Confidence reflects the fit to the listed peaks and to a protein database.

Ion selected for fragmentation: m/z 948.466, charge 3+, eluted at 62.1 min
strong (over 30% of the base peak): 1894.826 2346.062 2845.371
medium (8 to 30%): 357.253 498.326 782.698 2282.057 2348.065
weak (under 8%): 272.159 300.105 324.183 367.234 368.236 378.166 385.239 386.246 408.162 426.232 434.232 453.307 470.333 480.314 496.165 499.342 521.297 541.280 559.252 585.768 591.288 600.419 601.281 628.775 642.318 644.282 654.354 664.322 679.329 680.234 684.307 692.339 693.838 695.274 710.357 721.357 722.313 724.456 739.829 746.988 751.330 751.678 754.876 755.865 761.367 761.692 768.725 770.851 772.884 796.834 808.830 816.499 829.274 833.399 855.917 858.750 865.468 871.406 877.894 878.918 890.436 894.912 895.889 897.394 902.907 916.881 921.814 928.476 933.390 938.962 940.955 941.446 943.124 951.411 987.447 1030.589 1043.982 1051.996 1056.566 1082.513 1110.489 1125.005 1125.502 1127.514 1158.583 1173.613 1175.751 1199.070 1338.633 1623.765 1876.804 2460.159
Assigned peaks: 933.390 is y_7, 628.775 is y_10(2+), 987.447 is y_17(2+), 1125.005 is y_19(2+), 2346.062 is y_20, 272.159 is b_3, 385.239 is b_4, 498.326 is b_5, 1056.566 is b_10, 680.234 is y_5-NH3, 2282.057 is y_20-CH4SO, 367.234 is b_4-H2O, 480.314 is b_5-H2O, 470.333 is a_5, 559.252 is internal PM(+15.99)QSV, 722.313 is internal PM(+15.99)QSVY, 1125.502 is y_19(2+) iso1
Sequence: IGTLLPM(+15.99)QSVYPGITSHVHVQM(+15.99)C(+57.02)DK (prob. 90%)
PTMs: oxidation on M7, oxidation on M22 and carbamidomethylation on C23
Elemental formula: C123H199N33O38S3
Calculated mass: 2842.3816 Da
Share of listed intensity explained: 32%
Backbone bonds with an ion: 8 of 24
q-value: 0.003
Order not shown by the fragments: I1-T3, M7-Q8, S9-V10, Y11-T15, S16-V18, H19-K25

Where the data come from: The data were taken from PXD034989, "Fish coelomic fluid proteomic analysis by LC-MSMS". For digestion, trypsin was used. Acquisition was done on timsTOF Pro.